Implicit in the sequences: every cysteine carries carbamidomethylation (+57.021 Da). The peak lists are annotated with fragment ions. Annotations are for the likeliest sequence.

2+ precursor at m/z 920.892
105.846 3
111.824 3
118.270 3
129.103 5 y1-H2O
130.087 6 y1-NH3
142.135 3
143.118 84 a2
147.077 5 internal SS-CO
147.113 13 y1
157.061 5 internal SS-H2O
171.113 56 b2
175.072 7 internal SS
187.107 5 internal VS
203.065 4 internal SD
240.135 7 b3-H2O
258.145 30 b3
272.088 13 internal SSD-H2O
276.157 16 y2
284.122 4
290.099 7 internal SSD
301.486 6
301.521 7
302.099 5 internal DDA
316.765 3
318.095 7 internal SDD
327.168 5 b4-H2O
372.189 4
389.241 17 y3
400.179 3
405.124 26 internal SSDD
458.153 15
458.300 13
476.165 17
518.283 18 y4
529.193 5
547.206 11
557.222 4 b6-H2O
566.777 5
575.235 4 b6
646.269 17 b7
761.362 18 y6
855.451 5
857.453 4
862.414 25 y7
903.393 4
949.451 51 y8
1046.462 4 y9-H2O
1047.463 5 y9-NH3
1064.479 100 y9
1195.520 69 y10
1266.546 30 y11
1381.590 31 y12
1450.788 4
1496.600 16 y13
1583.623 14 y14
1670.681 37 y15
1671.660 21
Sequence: AVSSDDAMDSTNEELEK (almost certain)
Mods: none
Elemental formula: C72H117N19O35S
Calculated mass: 1839.7680 Da
Explained intensity: 84%
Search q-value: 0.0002
Protein match: Lariat debranching enzyme (DBR1, Q5ZLM2)
Protein positions: 471-487
Taxon: Gallus gallus
Measured neutral mass: 1839.769 Da
Specificity: one end was not made by the enzyme
Order not fixed by the main ion series: A1-V2, N12-E13

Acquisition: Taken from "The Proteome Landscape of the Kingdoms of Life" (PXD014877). Sample conditions: organism: Gallus gallus; fraction: high-pH fraction 7. Protein digestion was performed with trypsin. Data were collected with HCD fragmentation on Q Exactive.